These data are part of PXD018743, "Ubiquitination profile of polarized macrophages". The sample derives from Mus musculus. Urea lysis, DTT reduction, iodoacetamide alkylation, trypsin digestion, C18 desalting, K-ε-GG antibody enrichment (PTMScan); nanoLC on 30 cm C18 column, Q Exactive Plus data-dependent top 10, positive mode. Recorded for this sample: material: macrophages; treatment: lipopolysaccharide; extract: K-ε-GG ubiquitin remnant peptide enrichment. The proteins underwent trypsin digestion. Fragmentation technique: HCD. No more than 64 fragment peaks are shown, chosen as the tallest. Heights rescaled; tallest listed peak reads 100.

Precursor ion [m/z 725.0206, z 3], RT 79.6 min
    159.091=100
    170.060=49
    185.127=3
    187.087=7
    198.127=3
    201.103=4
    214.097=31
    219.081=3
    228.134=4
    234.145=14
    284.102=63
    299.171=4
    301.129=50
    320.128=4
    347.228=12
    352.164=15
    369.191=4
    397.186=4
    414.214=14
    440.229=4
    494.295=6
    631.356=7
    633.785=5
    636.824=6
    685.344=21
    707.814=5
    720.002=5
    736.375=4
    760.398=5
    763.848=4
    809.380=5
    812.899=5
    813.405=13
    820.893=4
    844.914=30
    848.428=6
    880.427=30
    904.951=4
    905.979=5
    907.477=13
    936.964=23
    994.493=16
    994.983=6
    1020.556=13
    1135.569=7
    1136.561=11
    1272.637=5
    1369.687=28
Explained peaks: {"y2+ +SK": 234.145, "y3+ +L": 347.228, "y4+ +F": 494.295, "y5+ +H": 631.356, "y6+ +E": 760.398, "y8+ +FI": 1020.556, "y9+ +D": 1135.569, "y10+ +H": 1272.637, "y10++": 636.824, "y11+ +P": 1369.687, "y11++": 685.344, "y13++ +M(ox)T": 809.380, "y14++ +A": 844.914, "y15++ +A": 880.427, "y16++ +L": 936.964, "b2+ +WN": 301.129, "b3+ +L": 414.214, "y15-CH4SO++": 848.428, "b2-NH3+": 284.102, "b3-NH3+": 397.186, "internal LA": 185.127, "internal AM(ox)": 219.081, "internal NL": 228.134, "internal NLA": 299.171, "internal AM(ox)T": 320.128, "imm(W)": 159.091}
Call: WNLAAM(ox)TPHDFIEHFLSK
Conf.: 99%
Modified residues: oxidation on M6
Elemental formula: C101H145N25O27S
Precursor error: -2.9 ppm
Share of listed intensity explained: 68%
Cleavages seen: 13 of 17
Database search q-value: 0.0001
Source protein: G1/S-specific cyclin-D1 (Ccnd1, P25322)
Measured neutral mass: 2172.040 Da